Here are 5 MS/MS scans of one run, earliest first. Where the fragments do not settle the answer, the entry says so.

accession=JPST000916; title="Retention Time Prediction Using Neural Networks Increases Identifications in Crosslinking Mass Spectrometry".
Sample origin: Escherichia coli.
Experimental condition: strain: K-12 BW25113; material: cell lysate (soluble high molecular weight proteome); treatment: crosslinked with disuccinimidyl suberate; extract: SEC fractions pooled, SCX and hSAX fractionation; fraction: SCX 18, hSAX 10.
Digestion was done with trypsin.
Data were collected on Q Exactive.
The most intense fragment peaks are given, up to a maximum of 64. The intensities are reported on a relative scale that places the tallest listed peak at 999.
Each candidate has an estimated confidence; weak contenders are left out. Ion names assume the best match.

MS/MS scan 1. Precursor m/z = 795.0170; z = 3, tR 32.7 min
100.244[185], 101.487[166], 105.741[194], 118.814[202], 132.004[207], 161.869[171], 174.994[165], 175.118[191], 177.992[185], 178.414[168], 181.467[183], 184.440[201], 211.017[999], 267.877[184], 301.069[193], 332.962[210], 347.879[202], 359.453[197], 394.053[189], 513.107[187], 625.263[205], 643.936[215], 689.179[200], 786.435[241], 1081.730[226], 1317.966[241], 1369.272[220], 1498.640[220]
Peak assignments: no ion series assigned
Call: no reliable match

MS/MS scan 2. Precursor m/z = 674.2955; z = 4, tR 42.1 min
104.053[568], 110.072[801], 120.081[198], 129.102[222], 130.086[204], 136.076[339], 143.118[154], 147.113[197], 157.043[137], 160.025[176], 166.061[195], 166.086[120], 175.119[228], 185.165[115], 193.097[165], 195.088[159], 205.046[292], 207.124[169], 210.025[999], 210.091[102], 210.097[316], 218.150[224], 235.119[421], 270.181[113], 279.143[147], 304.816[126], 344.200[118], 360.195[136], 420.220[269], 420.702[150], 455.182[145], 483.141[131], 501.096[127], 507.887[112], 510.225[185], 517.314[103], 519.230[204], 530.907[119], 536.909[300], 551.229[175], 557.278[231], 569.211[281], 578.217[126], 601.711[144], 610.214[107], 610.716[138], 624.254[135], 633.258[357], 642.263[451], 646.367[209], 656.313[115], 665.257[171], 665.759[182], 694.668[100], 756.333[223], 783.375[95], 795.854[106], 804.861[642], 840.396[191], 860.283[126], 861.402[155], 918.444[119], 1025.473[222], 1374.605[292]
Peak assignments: no ion series assigned
Call: unidentified

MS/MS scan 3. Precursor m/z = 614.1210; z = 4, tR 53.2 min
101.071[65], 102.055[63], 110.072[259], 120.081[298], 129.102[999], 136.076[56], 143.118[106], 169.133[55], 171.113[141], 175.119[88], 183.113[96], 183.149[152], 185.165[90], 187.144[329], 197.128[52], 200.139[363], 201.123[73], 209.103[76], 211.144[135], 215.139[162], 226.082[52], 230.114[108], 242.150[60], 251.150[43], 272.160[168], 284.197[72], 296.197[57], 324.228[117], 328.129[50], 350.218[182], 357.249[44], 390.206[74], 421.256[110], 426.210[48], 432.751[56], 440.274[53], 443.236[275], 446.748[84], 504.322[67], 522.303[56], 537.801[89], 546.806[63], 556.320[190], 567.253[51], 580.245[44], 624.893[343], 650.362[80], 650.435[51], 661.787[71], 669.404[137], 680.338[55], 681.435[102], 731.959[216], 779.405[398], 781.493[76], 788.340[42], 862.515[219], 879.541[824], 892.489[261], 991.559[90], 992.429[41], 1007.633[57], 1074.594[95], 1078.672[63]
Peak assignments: no ion series assigned
Call: unassigned

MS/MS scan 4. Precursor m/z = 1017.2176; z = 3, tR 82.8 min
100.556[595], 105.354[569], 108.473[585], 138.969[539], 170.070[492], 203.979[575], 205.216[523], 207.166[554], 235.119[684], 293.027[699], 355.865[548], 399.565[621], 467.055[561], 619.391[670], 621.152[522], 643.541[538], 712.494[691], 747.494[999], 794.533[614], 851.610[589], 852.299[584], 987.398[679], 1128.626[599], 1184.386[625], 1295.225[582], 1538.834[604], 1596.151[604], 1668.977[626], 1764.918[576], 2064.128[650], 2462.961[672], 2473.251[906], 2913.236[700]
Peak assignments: no ion series assigned
Call: unknown

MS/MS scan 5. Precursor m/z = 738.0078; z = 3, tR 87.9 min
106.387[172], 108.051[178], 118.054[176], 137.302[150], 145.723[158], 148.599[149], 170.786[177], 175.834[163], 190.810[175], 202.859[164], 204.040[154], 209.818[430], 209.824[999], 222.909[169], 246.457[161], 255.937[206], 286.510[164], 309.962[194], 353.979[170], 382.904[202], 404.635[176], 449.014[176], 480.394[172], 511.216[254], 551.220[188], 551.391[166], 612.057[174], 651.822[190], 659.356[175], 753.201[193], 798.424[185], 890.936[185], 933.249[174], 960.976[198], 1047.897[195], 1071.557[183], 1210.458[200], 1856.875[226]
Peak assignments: no ion series assigned
Call: unidentified